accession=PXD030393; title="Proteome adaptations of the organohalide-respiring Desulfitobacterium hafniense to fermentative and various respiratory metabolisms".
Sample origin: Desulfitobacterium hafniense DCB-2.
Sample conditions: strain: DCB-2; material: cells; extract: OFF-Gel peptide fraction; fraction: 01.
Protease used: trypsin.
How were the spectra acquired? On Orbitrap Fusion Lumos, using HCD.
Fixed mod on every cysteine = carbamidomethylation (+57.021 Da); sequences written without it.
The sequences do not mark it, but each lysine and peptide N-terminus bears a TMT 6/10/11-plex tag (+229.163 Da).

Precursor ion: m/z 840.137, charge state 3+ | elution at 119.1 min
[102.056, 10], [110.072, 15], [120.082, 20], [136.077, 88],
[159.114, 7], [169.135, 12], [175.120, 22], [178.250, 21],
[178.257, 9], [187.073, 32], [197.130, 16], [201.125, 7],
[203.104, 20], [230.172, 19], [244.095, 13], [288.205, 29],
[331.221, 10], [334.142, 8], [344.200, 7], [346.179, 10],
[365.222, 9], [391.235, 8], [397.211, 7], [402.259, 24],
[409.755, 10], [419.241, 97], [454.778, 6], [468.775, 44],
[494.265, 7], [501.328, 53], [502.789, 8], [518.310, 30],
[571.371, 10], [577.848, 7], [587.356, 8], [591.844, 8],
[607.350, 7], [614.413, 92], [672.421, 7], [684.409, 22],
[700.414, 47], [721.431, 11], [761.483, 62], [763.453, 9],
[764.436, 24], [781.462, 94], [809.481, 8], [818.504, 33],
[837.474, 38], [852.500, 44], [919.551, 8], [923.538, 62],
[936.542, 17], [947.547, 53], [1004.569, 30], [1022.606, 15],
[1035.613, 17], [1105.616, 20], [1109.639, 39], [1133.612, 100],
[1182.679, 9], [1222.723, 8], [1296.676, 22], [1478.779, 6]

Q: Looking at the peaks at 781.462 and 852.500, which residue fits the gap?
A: With a residue mass of 71.037, alanine (A) matches the gap of 71.038.

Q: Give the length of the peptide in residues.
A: A total of 22 residues.

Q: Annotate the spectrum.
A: 102.056 (imm. E), 120.082 (imm. F), 136.077 (imm. Y), 175.120 (y1), 187.073 (internal-GE), 201.125 (internal-IS), 230.172 (cleaved tag), 244.095 (internal-GEG), 288.205 (y2), 331.221 (b1), 334.142 (internal-FGE), 365.222 (internal-PPGL), 391.235 (y7++), 397.211 (internal-PGLE), 402.259 (b2), 494.265 (internal-PPGLE), 501.328 (b3), 587.356 (y5), 607.350 (internal-PPGLEL), 614.413 (b4), 684.409 (y6), 761.483 (b5), 763.453 (y7-H2O), 764.436 (y7-NH3), 781.462 (y7), 818.504 (b6), 852.500 (y8), 919.551 (a7), 923.538 (y9), 947.547 (b7), 1004.569 (b8), 1022.606 (y10), 1105.616 (a9), 1109.639 (y11), 1133.612 (b9), 1222.723 (y12), 1296.676 (b10), 1478.779 (b12-H2O)

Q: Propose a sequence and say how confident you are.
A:
#1 TAVLFGEGEYISVAAPPGLELR (prob. 0.99)

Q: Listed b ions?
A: b1, b2, b3, b4, b5, b6, b7, b8, b9 and b10.

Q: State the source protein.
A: Pirin domain protein (Dhaf_4026, B8FT20), residues 214 to 235.